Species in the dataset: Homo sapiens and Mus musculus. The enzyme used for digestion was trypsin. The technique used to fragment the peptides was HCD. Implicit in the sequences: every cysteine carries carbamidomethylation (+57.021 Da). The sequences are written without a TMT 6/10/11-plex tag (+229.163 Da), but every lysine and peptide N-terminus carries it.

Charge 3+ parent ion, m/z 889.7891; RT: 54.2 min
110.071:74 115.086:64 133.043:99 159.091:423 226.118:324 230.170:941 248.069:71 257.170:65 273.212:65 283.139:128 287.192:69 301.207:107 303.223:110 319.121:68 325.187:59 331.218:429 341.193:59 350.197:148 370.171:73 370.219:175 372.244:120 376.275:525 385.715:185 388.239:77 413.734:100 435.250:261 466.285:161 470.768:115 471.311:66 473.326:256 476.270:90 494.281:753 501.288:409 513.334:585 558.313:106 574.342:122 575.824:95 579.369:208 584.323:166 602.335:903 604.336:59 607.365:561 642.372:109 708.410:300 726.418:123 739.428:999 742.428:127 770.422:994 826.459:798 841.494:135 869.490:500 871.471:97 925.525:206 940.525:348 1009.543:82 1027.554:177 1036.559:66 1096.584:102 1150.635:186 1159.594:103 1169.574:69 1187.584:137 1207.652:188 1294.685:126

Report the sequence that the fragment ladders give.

Neutral precursor mass: 2666.345 Da, from m/z 889.7891 at charge 3+.

Series: y; read from: C-terminus; start: water plus a proton (19.018):
y1 376.275: +357.257 = K(+229.16)
y2 513.334: +137.059 = H
y3 642.372: +129.038 = E
y4 739.428: +97.056 = P
y5 826.459: +87.031 = S
y6 925.525: +99.066 = V
y8 1150.635: +225.110 = a mass that would fit P + Q
y9 1207.652: +57.017 = G
y10 1294.685: +87.033 = S
Between the last y ion and the whole peptide (MH+): 1372.67 = a gap, not read here

With a proton (1.007) as the starting point, the b ladder from the N-terminus reads:
b1 301.207: +300.200 = A with the terminal +229.16
b2 372.244: +71.037 = A
b3 501.288: +129.044 = E
b4 602.335: +101.047 = T
b6 770.422: +168.087 = a mass that would fit A + P
b7 869.490: +99.068 = V
b8 940.525: +71.035 = A
b9 1027.554: +87.029 = S
b10 1187.584: +160.030 = C(+57.02)

Joining the ladders at b 1187.584 and y 1294.685: 186.09 = W

Partial sequence: AAET[168.087]VASCWSG[225.110]VSPEHK.

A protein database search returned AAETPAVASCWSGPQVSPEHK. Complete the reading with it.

The gap of 168.087 is PA, calculated 168.090.
The gap of 225.110 is PQ, calculated 225.111.
The whole peptide comes to 2666.353 Da, against 2666.345 measured.

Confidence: confident
Peak identities:
376.28	y1
513.33	y2
257.17	y2++
642.37	y3
739.43	y4
370.22	y4++
826.46	y5
413.73	y5++
925.53	y6
1150.64	y8
575.82	y8++
1207.65	y9
604.34	y9++
1294.69	y10
301.21	b1
372.24	b2
501.29	b3
602.34	b4
770.42	b6
869.49	b7
940.53	b8
1027.55	b9
1187.58	b10
1036.56	y7-NH3
584.32	b4-H2O
1009.54	b9-H2O
1169.57	b10-H2O
273.21	a1
574.34	a4
742.43	a6
841.49	a7
1159.59	a10
226.12	int. PQ
248.07	int. SC
283.14	int. GPQ
325.19	int. PQV
370.17	int. SGPQ
110.07	imm H
133.04	imm C(cam)
159.09	imm W
230.17	whole tag